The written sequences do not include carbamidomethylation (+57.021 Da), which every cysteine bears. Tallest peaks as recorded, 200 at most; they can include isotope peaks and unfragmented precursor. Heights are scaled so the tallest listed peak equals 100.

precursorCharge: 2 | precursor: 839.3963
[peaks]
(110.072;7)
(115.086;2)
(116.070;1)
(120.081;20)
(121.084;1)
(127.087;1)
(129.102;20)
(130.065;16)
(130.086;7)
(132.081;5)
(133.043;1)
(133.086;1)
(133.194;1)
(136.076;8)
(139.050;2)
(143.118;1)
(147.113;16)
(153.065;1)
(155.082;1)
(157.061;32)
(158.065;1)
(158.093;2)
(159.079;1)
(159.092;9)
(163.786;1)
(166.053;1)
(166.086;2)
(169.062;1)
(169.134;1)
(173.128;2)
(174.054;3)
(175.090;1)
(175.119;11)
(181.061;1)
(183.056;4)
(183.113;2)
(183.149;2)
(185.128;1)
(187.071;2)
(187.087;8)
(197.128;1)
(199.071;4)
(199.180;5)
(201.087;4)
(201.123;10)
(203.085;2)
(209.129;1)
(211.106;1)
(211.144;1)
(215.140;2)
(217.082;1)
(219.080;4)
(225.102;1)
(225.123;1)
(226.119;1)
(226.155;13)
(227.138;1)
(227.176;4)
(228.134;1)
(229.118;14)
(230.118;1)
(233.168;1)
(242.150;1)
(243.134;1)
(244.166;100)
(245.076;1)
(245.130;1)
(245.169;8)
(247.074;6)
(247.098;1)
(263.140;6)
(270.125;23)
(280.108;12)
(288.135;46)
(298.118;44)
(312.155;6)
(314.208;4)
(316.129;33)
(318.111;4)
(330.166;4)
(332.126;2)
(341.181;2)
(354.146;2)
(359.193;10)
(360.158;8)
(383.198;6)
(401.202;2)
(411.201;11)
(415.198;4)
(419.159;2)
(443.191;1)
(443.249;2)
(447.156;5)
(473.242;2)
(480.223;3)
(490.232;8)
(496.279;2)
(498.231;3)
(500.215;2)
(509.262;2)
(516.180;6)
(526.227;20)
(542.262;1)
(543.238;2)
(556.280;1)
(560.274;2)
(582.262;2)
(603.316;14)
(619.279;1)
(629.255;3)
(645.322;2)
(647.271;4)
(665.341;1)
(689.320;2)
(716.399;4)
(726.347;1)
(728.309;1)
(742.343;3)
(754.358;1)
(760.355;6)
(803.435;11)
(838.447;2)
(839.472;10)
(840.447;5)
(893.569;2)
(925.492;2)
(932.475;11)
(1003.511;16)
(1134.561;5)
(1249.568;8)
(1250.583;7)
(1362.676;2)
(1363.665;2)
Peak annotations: 147.113 (y1); 244.166 (y2); 359.193 (y3); 490.232 (y4); 603.316 (y5); 716.399 (y6); 803.435 (y7); 932.475 (y8); 1003.511 (y9); 1134.561 (y10); 1249.568 (y11); 316.129 (b2); 129.102 (y1-18); 130.086 (y1-17); 226.155 (y2-18); 227.138 (y2-17); 341.181 (y3-18); 298.118 (b2-18); 411.201 (b3-18); 526.227 (b4-18); 728.309 (b6-18); 288.135 (a2); 173.128 (internal SI-28); 175.090 (internal MA-28); 183.113 (internal SI-18); 199.071 (internal ES-18); 199.180 (internal IL-28); 201.087 (internal AE); 201.123 (internal SI); 203.085 (internal MA); 217.082 (internal ES); 219.080 (internal DM-28); 227.176 (internal IL); 229.118 (internal LD); 245.130 (internal LM); 247.074 (internal DM); 312.155 (internal ESI-18); 314.208 (internal SIL); 318.111 (internal DMA); 330.166 (internal ESI); 332.126 (internal MAE); 360.158 (internal LDM); 401.202 (internal AESI); 415.198 (internal WLD); 419.159 (internal MAES); 443.249 (internal ESIL); 447.156 (internal DMAE); 473.242 (internal ILMD); 159.092 (imm(W)); 245.169 (y2 M+1)
What it could be:
* EWLDMAESILMDPK (99%)
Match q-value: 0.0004
Protein match: Uncharacterized protein LOC118269000 isoform X4 (LOC118269000, A0A9R0EK25)
Location: 118-131
Species: Spodoptera frugiperda
Observed mass: 1676.778 Da
Order not fixed by the main ion series: E1-W2

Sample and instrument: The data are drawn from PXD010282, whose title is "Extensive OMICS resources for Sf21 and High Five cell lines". Organisms in this study: Spodoptera frugiperda and Trichoplusia ni. Sample details: strain: Sf21; material: cells; extract: tryptic peptides, high pH reversed-phase prefractionated; method: MaxQuant Andromeda peak list, HCD FTMS. The protease here was trypsin. These are deconvoluted peaks, so an ion of higher charge, the precursor included, can appear at its 1+ m/z.